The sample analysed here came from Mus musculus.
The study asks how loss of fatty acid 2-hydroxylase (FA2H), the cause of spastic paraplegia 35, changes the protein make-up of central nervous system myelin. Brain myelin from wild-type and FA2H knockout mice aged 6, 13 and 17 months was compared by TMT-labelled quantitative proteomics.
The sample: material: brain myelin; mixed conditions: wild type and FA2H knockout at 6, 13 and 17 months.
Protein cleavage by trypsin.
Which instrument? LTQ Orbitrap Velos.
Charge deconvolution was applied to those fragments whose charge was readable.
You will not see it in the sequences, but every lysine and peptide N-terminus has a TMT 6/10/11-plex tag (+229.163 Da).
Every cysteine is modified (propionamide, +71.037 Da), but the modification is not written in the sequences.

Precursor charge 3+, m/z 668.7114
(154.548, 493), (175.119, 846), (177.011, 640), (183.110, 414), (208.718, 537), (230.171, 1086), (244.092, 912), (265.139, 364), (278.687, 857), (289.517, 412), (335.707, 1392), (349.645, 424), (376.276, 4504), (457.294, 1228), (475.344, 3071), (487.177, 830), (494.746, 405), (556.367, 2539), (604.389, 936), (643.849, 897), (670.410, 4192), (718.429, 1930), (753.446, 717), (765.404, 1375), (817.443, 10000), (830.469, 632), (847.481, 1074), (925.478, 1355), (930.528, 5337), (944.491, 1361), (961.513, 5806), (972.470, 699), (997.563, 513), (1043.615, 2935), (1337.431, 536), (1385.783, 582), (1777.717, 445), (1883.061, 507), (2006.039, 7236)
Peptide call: NIVNM(+15.99)LINENEVK - 0.99
Formula: C81[13C]8H152N20[15N]2O27S | Intensity explained: 71% | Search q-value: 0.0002 | Protein match: Disheveled-associated activator of morphogenesis 2 (Daam2, Q80U19) | Protein positions: 430-442 | Organism: Mus musculus
Labelled peaks: 230.171 tag ion; 244.092 int(NE); 376.276 y1; 457.294 b2; 475.344 y2; 487.177 int(NENE); 556.367 b3; 604.389 y3; 670.410 b4; 718.429 y4; 753.446 b5-CH4SO; 765.404 y11-H2O 2+; 817.443 b5; 847.481 y5; 930.528 b6; 944.491 y6-NH3; 961.513 y6; 1043.615 b7